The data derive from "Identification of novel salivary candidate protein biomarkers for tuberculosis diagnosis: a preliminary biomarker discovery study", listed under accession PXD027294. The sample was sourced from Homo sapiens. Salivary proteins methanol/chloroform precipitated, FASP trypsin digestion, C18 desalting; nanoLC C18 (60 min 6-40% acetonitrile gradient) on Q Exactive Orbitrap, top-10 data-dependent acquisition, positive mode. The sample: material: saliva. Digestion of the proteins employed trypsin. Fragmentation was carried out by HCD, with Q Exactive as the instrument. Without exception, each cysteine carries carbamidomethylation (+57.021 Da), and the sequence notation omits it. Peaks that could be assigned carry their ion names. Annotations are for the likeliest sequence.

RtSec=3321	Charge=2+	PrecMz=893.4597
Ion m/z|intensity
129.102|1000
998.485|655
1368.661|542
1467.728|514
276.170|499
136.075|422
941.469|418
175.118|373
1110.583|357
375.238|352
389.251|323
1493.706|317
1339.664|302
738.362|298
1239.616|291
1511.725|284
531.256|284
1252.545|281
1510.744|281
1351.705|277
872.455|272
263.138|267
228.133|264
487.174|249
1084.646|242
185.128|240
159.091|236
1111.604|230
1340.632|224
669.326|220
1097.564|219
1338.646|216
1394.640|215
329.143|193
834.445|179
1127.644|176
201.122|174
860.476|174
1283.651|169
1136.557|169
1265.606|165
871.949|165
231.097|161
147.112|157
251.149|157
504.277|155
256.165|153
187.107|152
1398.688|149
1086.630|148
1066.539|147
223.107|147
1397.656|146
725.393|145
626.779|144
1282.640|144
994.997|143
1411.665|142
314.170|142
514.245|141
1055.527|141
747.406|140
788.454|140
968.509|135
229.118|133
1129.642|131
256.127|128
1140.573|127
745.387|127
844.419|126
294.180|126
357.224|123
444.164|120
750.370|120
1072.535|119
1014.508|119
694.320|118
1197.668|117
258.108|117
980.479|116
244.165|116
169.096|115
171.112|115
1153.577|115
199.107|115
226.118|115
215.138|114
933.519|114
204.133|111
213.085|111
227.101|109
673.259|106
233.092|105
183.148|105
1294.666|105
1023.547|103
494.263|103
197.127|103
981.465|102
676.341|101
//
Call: unidentified
Neutral mass: 1784.905 Da